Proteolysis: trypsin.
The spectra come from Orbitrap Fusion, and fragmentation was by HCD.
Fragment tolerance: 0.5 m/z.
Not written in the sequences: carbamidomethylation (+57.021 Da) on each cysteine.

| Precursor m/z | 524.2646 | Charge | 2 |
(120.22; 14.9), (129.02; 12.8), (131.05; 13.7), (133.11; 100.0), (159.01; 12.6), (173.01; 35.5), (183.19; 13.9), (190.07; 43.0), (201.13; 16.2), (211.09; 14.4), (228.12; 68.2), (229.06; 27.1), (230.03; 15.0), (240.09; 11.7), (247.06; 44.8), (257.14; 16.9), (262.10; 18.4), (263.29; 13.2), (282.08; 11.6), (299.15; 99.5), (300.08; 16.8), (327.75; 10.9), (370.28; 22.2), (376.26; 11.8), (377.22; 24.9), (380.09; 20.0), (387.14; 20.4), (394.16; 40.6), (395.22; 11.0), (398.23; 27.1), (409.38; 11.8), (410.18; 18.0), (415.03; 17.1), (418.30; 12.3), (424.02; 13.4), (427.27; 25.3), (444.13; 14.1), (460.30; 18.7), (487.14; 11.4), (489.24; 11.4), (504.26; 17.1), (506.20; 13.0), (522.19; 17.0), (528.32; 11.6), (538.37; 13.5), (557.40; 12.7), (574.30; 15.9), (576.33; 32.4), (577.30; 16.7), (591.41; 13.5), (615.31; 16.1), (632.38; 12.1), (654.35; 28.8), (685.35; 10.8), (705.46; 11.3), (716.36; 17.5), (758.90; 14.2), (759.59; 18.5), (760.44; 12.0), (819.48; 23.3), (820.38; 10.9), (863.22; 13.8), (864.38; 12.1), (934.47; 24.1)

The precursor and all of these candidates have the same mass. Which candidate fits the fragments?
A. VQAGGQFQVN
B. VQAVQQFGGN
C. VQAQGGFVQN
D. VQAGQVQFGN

B (VQAVQQFGGN).

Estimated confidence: 0.99
Peak labels: {"imm. F": 120.22, "y1": 133.11, "y2-NH3": 173.01, "y2": 190.07, "b2-NH3": 211.09, "b2": 228.12, "y3": 247.06, "b3-NH3": 282.08, "b3": 299.15, "a4": 370.28, "y4": 394.16, "y4+i": 395.22, "b4": 398.23, "y5": 522.19, "b6": 654.35, "y8": 820.38}